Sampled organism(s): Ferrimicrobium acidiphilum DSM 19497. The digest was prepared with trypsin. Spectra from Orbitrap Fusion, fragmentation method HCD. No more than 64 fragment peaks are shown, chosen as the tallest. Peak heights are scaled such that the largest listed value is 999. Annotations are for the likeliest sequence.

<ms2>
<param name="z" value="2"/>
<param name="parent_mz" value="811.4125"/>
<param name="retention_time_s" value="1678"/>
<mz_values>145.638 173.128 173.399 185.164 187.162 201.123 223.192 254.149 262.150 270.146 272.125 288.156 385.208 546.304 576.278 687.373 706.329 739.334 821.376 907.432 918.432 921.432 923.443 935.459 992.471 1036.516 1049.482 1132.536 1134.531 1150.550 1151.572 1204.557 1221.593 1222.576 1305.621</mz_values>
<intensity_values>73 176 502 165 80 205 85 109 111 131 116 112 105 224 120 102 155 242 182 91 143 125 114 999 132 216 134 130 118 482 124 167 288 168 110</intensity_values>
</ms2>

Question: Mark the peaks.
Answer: a2+ 173.128, b2+ 201.123, b3-H2O+ 270.146, b3+ 288.156, y5+ 576.278, b7+ 687.373, y6+ 739.334, y7-NH3+ 821.376, y8-NH3+ 918.432, y8+ 935.459, y9+ 1036.516, y10-H2O+ 1132.536, y10+ 1150.550, y11-NH3+ 1204.557, y11+ 1221.593

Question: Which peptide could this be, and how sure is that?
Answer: SLSLANTPVYSNNNK
Conf.: 99%

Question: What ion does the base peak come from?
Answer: The ion at m/z 935.459 is y8+, corresponding to the last 8 residues (PVYSNNNK), charge 1+.